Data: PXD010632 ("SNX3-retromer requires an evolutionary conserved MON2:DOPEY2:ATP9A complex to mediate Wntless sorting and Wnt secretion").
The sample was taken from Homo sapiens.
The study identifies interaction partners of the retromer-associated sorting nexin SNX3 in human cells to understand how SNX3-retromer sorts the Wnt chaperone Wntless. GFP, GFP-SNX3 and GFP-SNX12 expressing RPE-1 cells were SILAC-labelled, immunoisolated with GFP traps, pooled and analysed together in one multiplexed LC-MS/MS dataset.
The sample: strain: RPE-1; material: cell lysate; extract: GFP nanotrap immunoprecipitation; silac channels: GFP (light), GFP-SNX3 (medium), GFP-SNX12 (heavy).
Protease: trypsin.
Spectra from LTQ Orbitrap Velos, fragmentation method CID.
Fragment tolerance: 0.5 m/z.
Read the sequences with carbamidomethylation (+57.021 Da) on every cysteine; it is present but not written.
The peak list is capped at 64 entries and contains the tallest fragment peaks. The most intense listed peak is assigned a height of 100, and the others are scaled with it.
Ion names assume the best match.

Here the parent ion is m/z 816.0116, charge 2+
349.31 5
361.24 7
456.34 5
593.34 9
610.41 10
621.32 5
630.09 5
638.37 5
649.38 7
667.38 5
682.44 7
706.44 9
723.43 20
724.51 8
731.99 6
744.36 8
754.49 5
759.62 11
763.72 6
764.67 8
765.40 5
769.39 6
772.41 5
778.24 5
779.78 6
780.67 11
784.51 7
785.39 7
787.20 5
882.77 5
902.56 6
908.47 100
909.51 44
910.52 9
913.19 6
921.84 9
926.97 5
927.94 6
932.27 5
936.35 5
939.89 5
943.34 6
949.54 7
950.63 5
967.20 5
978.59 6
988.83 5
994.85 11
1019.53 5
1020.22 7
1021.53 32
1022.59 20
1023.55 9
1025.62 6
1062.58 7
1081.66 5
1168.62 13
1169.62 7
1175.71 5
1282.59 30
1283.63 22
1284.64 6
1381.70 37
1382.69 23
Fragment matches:
m/z 349.31: b(3)
m/z 456.34: y(4)
m/z 593.34: b(5)-NH3
m/z 610.41: b(5)
m/z 682.44: y(6)
m/z 706.44: b(6)-NH3
m/z 723.43: b(6)
m/z 724.51: b(6)+i
m/z 759.62: y(13)(2+)
m/z 908.47: y(8)
m/z 909.51: y(8)+i
m/z 949.54: b(8)
m/z 950.63: b(8)+i
m/z 1021.53: y(9)
m/z 1022.59: y(9)+i
m/z 1062.58: b(9)
m/z 1168.62: y(10)
m/z 1169.62: y(10)+i
m/z 1175.71: b(10)
m/z 1282.59: y(11)
m/z 1283.63: y(11)+i
m/z 1381.70: y(12)
m/z 1382.69: y(12)+i
Call: LK[Label:13C(6)15N(2)]VNFLPEIITLSK[Label:13C(6)15N(2)]
Posterior probability: 99%
Could also be: none in contention
Chemical formula: C65[13C]12H131N13[15N]4O20
Calculated mass: 1630.0040 Da
Error: +2.8 ppm
Share of listed intensity explained: 63%
Cleavages seen: 9 of 13
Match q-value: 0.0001
Protein match: Cytoplasmic dynein 1 heavy chain 1 (DYNC1H1, Q14204)
Organism: Homo sapiens
Neutral mass: 1630.009 Da
Residues whose order the peaks leave open: P7-E8, T11-K14